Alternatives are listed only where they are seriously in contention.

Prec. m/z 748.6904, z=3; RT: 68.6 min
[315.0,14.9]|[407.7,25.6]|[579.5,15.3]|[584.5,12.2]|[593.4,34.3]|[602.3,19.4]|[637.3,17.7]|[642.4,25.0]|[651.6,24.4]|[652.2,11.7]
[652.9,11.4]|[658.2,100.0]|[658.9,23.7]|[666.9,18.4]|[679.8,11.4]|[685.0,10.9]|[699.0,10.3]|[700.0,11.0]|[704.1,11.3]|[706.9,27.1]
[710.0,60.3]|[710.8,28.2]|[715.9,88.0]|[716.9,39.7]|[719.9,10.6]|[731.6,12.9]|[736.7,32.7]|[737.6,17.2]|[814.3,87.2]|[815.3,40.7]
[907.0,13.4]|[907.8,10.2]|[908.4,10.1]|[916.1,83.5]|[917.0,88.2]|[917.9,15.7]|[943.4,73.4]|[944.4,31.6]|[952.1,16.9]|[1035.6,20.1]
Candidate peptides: {"SSS(ph)APNVHINTIEPVNIDEK": "40%", "S(ph)SSAPNVHINTIEPVNIDEK": "25%", "SS(ph)SAPNVHINTIEPVNIDEK": "25%"}
The peaks do not settle the modification site.
Protein match: Isoform 1 of Serine/threonine-protein kinase B-raf (Braf, P28028-1)
Annotation, assuming the first: 315.0 b4-H3PO4+; 407.7 y7++; 579.5 y10++; 602.3 b12-H3PO4++; 642.4 b12-H2O++; 651.6 b12++; 666.9 b13-H3PO4++; 706.9 b13-H2O++; 719.9 y19+++; 814.3 y7+; 815.3 y7+ M+1; 943.4 y8+; 944.4 y8+ M+1; 952.1 y17++; 1035.6 y18++

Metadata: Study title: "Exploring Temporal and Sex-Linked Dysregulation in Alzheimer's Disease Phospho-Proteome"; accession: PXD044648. Sample source (organism): Mus musculus. Sample details: material: hippocampus; time: 9 months of age; extract: TiO2-enriched phosphopeptides. Peptides were produced with trypsin as the protease. How were the spectra acquired? On LTQ Orbitrap Elite, using CID. Low-resolution MS/MS; allow 0.5 m/z on fragment masses.